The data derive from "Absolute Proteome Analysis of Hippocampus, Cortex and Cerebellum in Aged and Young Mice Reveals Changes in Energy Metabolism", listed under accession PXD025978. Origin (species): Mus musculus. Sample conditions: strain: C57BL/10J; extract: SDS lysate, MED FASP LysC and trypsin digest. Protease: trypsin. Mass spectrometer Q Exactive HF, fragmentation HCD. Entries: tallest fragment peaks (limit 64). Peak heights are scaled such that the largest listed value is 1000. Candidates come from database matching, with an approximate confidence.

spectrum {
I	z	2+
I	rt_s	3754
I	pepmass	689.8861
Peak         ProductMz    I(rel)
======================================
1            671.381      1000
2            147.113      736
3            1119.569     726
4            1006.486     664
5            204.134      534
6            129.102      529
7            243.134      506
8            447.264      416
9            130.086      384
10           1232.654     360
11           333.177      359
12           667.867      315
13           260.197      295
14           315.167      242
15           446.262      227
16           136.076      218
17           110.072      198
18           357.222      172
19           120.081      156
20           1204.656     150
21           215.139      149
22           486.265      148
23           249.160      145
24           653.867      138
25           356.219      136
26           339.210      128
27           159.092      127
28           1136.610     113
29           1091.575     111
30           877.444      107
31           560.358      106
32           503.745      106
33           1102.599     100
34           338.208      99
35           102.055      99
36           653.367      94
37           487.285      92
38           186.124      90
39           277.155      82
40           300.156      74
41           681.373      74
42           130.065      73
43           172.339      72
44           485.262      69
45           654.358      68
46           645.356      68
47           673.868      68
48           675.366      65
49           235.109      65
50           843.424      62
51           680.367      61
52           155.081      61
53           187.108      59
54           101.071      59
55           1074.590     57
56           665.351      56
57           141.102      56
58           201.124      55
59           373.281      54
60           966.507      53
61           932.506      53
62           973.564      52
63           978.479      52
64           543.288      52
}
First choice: YLESRVEEIIK
Confidence in the match: high
PTMs: none | Elemental formula: C62H103N15O20 | Theoretical neutral mass: 1377.7504 Da | Matched intensity: 47% | Backbone bonds with an ion: 6 of 10 | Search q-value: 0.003
Annotation:
147.113  y1
1119.569  b9
1006.486  b8
129.102  y1-H2O
130.086  y1-NH3
1232.654  b10
260.197  y2
136.076  immonium Y
1204.656  a10
486.265  internal LESR
249.160  a2
356.219  internal EII
1091.575  a9
877.444  b7
503.745  b8 2+
1102.599  y9
338.208  internal EII-H2O
102.055  immonium E
487.285  y8 2+
277.155  b2
681.373  precursor-NH3 2+
485.262  internal EEII
373.281  y3
973.564  y8